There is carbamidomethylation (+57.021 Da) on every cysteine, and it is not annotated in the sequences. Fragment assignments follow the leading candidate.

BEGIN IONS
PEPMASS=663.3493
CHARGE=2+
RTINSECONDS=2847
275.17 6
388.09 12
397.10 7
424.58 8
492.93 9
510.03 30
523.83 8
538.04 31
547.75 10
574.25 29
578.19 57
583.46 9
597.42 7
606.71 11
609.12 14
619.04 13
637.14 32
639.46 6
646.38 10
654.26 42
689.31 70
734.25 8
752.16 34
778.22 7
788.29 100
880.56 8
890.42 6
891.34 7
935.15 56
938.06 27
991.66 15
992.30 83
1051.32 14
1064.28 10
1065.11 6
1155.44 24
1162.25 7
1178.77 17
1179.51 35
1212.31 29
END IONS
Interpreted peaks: 275.17 is y2 +QK, 388.09 is y3 +L, 574.25 is y4 +W, 689.31 is y5 +D, 788.29 is y6 +V, 935.15 is y7 +F, 992.30 is y8 +G, 1155.44 is y9 +Y, 578.19 is y9^2, 1212.31 is y10 +G, 606.71 is y10^2, 538.04 is b5, 637.14 is b6 +V, 752.16 is b7 +D, 1051.32 is b9 +WL, 1179.51 is b10 +Q, 734.25 is b7-H2O, 1162.25 is b10-NH3, 609.12 is a6, 654.26 is precursor-H2O^2
Match: IGYGFVDWLQK
Estimated confidence: firm
PTMs: none
Elemental formula: C65H92N14O16
Theoretical neutral mass: 1324.6816 Da
Intensity explained: 76%
Bonds covered: 10 of 10
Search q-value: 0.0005
From protein: Phosphomannomutase (C8U37_10129, A0A2T5IQT0)
Location: 38-48
Species: Trichococcus patagoniensis
Precursor neutral mass: 1324.684 Da
Order not shown by the fragments: none

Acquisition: Sample species: Trichococcus patagoniensis. Sample details: strain: DSM 18806T; material: cells; treatment: growth at 30 °C; extract: French press lysate, in-gel tryptic digest; fraction: gel slice b. For digestion, trypsin was used. MS/MS on LTQ Orbitrap, fragmentation by CID. Expect fragment mass errors of up to 0.5 m/z.